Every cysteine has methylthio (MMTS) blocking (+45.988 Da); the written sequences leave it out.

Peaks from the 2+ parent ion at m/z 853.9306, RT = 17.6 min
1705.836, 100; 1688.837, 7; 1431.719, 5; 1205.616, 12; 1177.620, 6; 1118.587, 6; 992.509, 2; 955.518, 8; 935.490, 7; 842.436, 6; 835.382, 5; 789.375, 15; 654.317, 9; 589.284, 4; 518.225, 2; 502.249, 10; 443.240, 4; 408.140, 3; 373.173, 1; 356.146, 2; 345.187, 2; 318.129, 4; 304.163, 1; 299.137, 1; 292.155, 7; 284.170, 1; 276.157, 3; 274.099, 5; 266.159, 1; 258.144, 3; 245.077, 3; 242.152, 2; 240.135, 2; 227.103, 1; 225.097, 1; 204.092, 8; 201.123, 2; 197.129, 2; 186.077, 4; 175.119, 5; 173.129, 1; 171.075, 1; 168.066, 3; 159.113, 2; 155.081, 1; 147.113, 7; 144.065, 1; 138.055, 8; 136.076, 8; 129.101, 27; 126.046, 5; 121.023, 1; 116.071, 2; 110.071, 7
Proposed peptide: TSRPETAVLYSPEEK (50%); TSRPETAVIYSPEEK (50%)
Leucine and isoleucine cannot be told apart here.
Measured neutral mass: 1705.847 Da
Explained peaks, assuming the first: 129.101: y_1-H2O, 136.076: imm Y, 147.113: y_1, 171.075: b_2-H2O, 258.144: y_2-H2O, 276.157: y_2, 345.187: b_3, 356.146: int PEE, 502.249: y_4, 589.284: y_5, 654.317: b_6-H2O, 842.436: b_8, 955.518: b_9, 1118.587: b_10, 1177.620: a_11, 1205.616: b_11, 1431.719: b_13

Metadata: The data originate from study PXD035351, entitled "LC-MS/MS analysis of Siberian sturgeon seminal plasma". The sample was sourced from Acipenser baerii. Proteomic characterisation of seminal plasma from mature male Siberian sturgeon after hormone-induced spermiation, combining gel-free LC-MS/MS with 2DE and blue native/SDS-PAGE. There are no experimental groups; six males were sampled and each sample was acquired over several MS1 scan ranges. Recorded for this sample: material: seminal plasma; treatment: LH-RH injection. Digestion enzyme: trypsin. Data were collected on Orbitrap Exploris 480.